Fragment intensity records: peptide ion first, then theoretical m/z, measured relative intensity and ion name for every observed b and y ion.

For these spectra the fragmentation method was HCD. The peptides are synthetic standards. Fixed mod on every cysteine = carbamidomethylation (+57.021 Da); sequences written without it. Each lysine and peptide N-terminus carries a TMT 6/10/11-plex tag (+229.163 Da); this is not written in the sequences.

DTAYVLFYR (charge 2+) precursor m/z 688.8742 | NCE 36
[779.414, 999] [b(5)]; [680.345, 939] [b(4)]; [892.498, 759] [b(6)]; [175.119, 669] [y(1)]; [1032.551, 529] [y(8)]; [345.197, 400] [b(1)];
[517.282, 310] [b(3)]; [1039.566, 230] [b(7)]; [931.504, 180] [y(7)]; [446.245, 140] [b(2)]; [860.466, 130] [y(6)]; [338.182, 110] [y(2)];
[697.403, 110] [y(5)]; [485.251, 100] [y(3)]; [598.335, 100] [y(4)]; [1202.630, 80] [b(8)]

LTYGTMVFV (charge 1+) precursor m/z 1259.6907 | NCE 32
[896.475, 999] [b(6)]; [765.434, 749] [b(5)]; [995.543, 699] [b(7)]; [444.302, 450] [b(2)]; [343.254, 440] [b(1)]; [664.387, 360] [b(4)];
[607.365, 300] [b(3)]; [1142.612, 240] [b(8)]; [265.155, 30] [y(2)]

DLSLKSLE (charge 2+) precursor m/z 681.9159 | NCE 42
[345.197, 999] [b(1)]; [545.313, 629] [b(3)]; [458.281, 330] [b(2)]; [508.331, 260] [b(5) 2+]; [658.397, 260] [b(4)]; [551.847, 250] [b(6) 2+];
[705.434, 200] [y(4)]; [905.551, 120] [y(6)]; [1018.635, 120] [y(7)]; [818.518, 80] [y(5)]; [608.389, 60] [b(7) 2+]; [261.145, 20] [y(2)];
[148.060, 10] [y(1)]

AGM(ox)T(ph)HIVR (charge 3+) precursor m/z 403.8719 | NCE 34
[387.271, 999] [y(3)]; [358.229, 500] [b(2)]; [274.187, 440] [y(2)]; [262.669, 390] [y(4) 2+]; [175.119, 280] [y(1)]; [301.207, 90] [b(1)];
[505.264, 60] [b(3)]; [412.172, 20] [b(5) 2+]

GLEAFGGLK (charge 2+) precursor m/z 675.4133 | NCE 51
[529.318, 999] [b(3)]; [287.192, 959] [b(1)]; [400.276, 509] [b(2)]; [600.355, 310] [b(4)]; [376.276, 270] [y(1)]; [603.403, 100] [y(4)];
[804.445, 90] [b(6)]; [747.424, 80] [b(5)]; [489.360, 60] [y(2)]; [546.381, 60] [y(3)]; [861.467, 50] [b(7)]; [750.471, 30] [y(5)];
[821.508, 20] [y(6)]; [302.205, 10] [y(4) 2+]

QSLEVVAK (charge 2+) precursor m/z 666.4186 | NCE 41
[687.387, 999] [b(4)]; [376.276, 769] [y(1)]; [786.456, 769] [b(5)]; [447.313, 719] [y(2)]; [358.229, 490] [b(1)]; [445.261, 490] [b(2)];
[546.381, 490] [y(3)]; [885.524, 410] [b(6)]; [974.608, 340] [y(7)]; [558.345, 310] [b(3)]; [645.450, 280] [y(4)]; [956.561, 180] [b(7)];
[774.492, 160] [y(5)]; [887.576, 70] [y(6)]